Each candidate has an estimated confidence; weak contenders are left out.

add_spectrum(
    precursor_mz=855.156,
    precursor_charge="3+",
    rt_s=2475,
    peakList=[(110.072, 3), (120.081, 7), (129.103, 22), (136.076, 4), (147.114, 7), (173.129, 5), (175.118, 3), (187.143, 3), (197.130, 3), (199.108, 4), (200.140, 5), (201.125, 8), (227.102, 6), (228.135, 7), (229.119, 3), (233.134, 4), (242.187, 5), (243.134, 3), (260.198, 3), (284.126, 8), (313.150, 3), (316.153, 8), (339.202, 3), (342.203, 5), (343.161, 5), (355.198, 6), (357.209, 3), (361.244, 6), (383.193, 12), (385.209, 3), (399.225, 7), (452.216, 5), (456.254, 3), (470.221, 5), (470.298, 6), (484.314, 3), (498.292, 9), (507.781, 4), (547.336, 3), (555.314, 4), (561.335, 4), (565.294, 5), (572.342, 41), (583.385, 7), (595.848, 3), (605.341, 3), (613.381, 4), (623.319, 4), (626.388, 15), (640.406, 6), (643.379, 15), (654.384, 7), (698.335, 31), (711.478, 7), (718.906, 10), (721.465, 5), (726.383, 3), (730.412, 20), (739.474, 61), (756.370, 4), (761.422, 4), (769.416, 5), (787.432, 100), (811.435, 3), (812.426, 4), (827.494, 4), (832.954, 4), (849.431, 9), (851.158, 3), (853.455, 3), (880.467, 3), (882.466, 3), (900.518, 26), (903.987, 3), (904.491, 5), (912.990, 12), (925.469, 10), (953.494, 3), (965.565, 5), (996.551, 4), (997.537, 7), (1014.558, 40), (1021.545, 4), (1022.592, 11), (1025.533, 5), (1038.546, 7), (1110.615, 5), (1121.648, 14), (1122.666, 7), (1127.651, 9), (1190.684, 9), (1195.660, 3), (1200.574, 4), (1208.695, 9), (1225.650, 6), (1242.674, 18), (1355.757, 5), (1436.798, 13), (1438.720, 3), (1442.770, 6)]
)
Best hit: IKIEVGVPEGVSIDINLGSAPNTIK
Confidence: secure, 99%
Modified residues: none
Elemental formula: C114H195N29O37
Monoisotopic mass: 2562.4269 Da
Matched intensity: 74%
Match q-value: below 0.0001
Protein: Large ribosomal subunit protein uL13 (rpl13, Q6LXM6)
Protein positions: 98-122
Species: Methanococcus maripaludis
Neutral mass: 2562.446 Da
Marked peaks:
m/z 787.43: y8
m/z 739.47: b7
m/z 572.34: y5
m/z 1014.56: y10
m/z 900.52: y9
m/z 129.10: y1-H2O
m/z 730.41: y7
m/z 1242.67: y12
m/z 643.38: y6
m/z 1121.65: b11
m/z 1436.80: b14
m/z 912.99: y18(2+)
m/z 383.19: internal-GVPE
m/z 1022.59: b10
m/z 718.91: b14(2+)
m/z 1127.65: y11
m/z 1190.68: b12-H2O
m/z 1208.70: b12
m/z 284.13: internal-PEG
m/z 316.15: internal-SID
m/z 201.13: internal-SI
m/z 583.39: b5
m/z 399.23: internal-IEVG
m/z 997.54: y10-NH3
m/z 147.11: y1
m/z 711.48: a7
m/z 228.14: internal-IN
m/z 227.10: internal-PE
m/z 1225.65: y12-NH3
m/z 361.24: y3
m/z 470.30: internal-KIEV
m/z 640.41: b6
m/z 1355.76: y13
m/z 1110.62: y11-NH3
m/z 173.13: internal-SI-CO
m/z 965.57: b9
m/z 904.49: y18-H2O(2+) M+1
m/z 721.47: b7-H2O
m/z 342.20: internal-IEV
m/z 242.19: b2
m/z 343.16: internal-DIN
m/z 200.14: internal-IN-CO
m/z 769.42: y8-H2O
m/z 507.78: y10(2+)
m/z 199.11: internal-PE-CO
m/z 561.34: b11(2+)
m/z 996.55: b20(2+)
m/z 555.31: y5-NH3
m/z 313.15: internal-PNT
m/z 229.12: internal-EV
m/z 385.21: internal-EVGV
m/z 484.31: b4
m/z 903.99: y18-H2O(2+)
m/z 243.13: internal-IE
m/z 595.85: b12-H2O(2+)
m/z 260.20: y2
m/z 197.13: internal-VP

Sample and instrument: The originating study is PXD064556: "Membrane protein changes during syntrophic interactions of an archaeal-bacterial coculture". Organisms in this study: Nitratidesulfovibrio vulgaris str. Hildenborough and Methanococcus maripaludis S2. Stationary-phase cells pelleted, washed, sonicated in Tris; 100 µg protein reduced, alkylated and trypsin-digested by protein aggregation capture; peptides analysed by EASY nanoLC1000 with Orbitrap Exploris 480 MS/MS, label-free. Protein digestion was performed with trypsin. Mass spectrometer Orbitrap Exploris 480, fragmentation HCD.